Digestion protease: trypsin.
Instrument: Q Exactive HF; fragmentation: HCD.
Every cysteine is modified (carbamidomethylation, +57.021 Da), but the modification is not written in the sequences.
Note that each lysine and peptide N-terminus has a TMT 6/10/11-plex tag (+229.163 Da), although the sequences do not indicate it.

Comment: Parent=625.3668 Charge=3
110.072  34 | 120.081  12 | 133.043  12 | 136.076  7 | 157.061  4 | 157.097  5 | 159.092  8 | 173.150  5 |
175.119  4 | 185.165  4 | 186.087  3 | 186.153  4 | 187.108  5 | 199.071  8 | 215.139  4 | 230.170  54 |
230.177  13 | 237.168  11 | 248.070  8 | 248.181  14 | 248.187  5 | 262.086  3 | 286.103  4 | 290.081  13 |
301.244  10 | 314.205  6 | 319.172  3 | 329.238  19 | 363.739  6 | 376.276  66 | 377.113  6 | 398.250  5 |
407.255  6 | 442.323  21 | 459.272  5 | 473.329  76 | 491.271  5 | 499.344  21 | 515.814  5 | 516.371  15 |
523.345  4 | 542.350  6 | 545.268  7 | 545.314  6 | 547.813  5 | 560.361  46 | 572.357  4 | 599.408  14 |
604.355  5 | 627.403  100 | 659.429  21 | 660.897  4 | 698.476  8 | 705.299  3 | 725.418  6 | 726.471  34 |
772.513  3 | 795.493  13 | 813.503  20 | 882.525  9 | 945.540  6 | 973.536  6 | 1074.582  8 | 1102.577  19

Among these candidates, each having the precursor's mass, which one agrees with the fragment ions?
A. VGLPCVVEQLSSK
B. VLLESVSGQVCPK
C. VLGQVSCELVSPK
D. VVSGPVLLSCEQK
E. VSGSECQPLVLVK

Selected: C, VLGQVSCELVSPK. b and y ions matched in the spectrum: 3 for A, 5 for B, 14 for C, 3 for D and 2 for E.

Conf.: 0.99
Peak labels: 627.403 b4+, 473.329 y2+, 376.276 y1+, 230.170 intact tag, 560.361 y3+, 726.471 b5+, 499.344 b3+, 659.429 y4+, 442.323 b2+, 813.503 b6+, 1102.577 b8+, 329.238 b1+, 599.408 a4+, 795.493 b6-H2O+, 290.081 internal-CE, 133.043 imm C(cam), 237.168 y2++, 301.244 a1+, 1074.582 a8+, 248.070 internal-SC, 698.476 a5+, 542.350 y3-H2O+, 377.113 internal-SCE, 973.536 b7+, 945.540 a7+, 187.108 internal-VS, 262.086 internal-CE-CO, 772.513 y5+, 186.087 internal-GQ